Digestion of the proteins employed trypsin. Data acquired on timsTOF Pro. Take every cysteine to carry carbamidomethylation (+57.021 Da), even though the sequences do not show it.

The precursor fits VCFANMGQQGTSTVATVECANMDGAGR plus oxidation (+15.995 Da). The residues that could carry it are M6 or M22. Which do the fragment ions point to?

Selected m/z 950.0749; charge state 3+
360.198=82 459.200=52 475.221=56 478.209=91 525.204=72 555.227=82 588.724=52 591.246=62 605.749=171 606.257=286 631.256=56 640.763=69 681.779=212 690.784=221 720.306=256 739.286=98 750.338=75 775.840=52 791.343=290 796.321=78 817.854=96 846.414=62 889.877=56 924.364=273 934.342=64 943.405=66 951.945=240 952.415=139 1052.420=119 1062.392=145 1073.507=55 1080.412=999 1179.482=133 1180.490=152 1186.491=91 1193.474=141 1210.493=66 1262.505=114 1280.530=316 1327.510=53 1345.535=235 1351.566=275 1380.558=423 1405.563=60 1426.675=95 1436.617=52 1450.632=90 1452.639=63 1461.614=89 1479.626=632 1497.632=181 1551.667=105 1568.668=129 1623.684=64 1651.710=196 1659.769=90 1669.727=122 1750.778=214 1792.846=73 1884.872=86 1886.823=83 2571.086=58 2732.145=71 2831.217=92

The modified site is M6, giving VCFANM[+15.9949]GQQGTSTVATVECANMDGAGR. A modification at M6 accounts for y8 at 791.343, y10 at 1080.412 and y12 at 1280.530, whereas one at M22 does not.

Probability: 99%
Peak assignments: 360.20 (y4) | 475.22 (y5) | 720.31 (y7) | 791.34 (y8) | 1080.41 (y10) | 1179.48 (y11) | 1280.53 (y12) | 640.76 (y12++) | 1351.57 (y13) | 1450.63 (y14) | 1551.67 (y15) | 478.21 (b4) | 739.29 (b6) | 924.36 (b8) | 1052.42 (b9) | 1210.49 (b11) | 1497.63 (b14) | 1568.67 (b15) | 1669.73 (b16) | 934.34 (y9-NH3) | 2571.09 (y25-H2O) | 1193.47 (b11-NH3) | 1380.56 (b13-H2O) | 1479.63 (b14-H2O) | 1651.71 (b16-H2O) | 1750.78 (b17-H2O) | 1180.49 (y11 isotope)